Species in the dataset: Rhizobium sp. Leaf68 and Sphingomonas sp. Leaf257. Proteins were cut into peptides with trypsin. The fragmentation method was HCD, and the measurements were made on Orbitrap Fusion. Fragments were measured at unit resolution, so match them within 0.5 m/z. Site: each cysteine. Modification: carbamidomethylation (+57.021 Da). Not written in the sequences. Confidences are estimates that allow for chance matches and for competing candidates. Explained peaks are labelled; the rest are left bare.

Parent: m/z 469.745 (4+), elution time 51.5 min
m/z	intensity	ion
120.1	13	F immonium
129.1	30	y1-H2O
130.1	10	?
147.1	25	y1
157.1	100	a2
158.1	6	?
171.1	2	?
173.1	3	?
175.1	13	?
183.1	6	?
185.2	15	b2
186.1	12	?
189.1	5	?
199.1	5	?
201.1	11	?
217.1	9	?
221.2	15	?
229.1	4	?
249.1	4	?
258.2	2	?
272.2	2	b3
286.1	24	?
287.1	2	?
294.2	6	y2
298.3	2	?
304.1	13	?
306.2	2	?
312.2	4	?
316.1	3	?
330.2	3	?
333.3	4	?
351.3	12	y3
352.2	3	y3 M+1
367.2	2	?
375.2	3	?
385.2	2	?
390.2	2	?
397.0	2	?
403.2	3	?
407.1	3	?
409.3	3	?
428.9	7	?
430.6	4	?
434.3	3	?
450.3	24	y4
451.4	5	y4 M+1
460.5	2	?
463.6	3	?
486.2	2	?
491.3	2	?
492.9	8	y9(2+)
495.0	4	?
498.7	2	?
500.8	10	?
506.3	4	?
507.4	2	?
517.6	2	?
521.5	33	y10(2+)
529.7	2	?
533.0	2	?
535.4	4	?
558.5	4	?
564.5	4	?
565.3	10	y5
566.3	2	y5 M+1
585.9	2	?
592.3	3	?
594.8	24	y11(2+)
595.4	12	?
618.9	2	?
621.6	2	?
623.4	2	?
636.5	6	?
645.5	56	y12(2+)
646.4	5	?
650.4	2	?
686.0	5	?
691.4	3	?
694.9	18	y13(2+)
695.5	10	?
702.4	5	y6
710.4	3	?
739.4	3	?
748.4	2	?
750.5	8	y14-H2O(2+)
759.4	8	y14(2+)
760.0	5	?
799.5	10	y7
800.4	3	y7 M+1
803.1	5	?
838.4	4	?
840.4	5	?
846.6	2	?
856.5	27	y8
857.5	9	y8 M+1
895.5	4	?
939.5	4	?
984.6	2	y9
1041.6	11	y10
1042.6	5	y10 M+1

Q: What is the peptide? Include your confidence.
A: AISSEVTFGKGPHDVGFK (0.99)

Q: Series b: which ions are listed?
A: b2 and b3.

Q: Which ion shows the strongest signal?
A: m/z 157.1 corresponds to a2, i.e. the first 2 residues (AI), charge 1+, minus CO.